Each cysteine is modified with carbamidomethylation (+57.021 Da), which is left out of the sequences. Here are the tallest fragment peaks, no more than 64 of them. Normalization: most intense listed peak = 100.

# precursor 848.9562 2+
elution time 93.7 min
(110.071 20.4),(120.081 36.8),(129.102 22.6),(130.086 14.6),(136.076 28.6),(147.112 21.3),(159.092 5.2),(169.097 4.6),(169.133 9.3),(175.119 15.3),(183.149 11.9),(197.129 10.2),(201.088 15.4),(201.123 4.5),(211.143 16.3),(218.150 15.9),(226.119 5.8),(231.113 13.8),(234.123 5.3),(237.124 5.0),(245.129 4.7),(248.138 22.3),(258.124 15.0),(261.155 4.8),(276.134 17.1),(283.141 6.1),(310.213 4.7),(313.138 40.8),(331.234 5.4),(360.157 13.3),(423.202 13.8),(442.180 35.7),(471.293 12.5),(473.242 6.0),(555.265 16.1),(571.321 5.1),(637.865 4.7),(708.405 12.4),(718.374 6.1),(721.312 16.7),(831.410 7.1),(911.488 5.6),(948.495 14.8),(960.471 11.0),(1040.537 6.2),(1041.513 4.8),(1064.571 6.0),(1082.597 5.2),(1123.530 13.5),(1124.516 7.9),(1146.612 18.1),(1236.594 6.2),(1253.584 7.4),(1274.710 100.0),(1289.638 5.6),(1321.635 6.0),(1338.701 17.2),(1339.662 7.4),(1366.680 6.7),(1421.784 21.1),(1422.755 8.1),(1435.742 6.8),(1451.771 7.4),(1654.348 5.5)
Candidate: QFFPILNEAGNILAK, carrying a sodium ion in place of a proton (+21.982 Da) at an undetermined site
Confidence in the match: high
Taxon: Apis mellifera; Observed mass: 1695.898 Da
Assigned peaks:
* 1274.710 = y12
* 120.081 = F immonium
* 129.102 = y1-H2O
* 248.138 = a2
* 147.112 = y1
* 1421.784 = y13
* 276.134 = b2
* 218.150 = y2
* 258.124 = b2-H2O
* 130.086 = y1-NH3
* 423.202 = b3
* 471.293 = int. FPIL
* 1253.584 = b11
* 1366.680 = b12
* 1064.571 = y10
* 331.234 = y3
* 637.865 = y12^2
* 201.123 = y2-NH3

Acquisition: The sample analysed here came from Apis mellifera. The study asks why honey bees selected for royal jelly production raise far more queens, focusing on sensory differences in nurse bees. Antennal proteomes of nurse bees from unselected Italian bees and royal jelly bees (3 colonies each) were compared by label-free quantification. Cleavage enzyme: trypsin. The instrument used was Q Exactive.